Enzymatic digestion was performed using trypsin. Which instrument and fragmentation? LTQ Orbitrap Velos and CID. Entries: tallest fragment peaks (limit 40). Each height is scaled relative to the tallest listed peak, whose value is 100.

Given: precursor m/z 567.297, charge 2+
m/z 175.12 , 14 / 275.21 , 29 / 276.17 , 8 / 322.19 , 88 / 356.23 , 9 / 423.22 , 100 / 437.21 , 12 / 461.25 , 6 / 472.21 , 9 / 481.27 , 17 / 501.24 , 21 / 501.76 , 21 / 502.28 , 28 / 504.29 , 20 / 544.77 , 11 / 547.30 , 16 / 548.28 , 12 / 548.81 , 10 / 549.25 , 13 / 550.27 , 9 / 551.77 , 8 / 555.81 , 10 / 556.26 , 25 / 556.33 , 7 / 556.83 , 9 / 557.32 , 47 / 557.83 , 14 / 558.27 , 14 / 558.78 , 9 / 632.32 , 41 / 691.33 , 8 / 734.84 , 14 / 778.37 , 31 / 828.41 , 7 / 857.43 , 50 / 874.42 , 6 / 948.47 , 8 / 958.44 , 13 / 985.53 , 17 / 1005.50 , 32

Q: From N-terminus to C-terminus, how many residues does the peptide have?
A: A total of 11 residues.

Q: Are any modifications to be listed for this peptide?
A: Negative.

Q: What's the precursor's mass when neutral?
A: From (m/z − 1.00728) × 2 we get 1132.579 Da.

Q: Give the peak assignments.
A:
y1 +R: 175.12
y2 +T: 276.17
y4 +GQ: 461.25
y6 +ET: 691.33
y7 +S: 778.37
y9 +GI: 948.47
y10 +G: 1005.50
b4: 356.23
y8-NH3: 874.42
p-NH3++: 558.78

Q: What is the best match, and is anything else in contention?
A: KGGISETGQTR - very high, 99%

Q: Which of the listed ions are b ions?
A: b4.

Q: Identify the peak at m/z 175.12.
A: That's y1 at m/z 175.12, in other words the last residue (R), charge 1+.

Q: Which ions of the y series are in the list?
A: y1, y2, y4, y6, y7, y9 and y10.

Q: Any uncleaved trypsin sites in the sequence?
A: The sequence shows 1: after K1.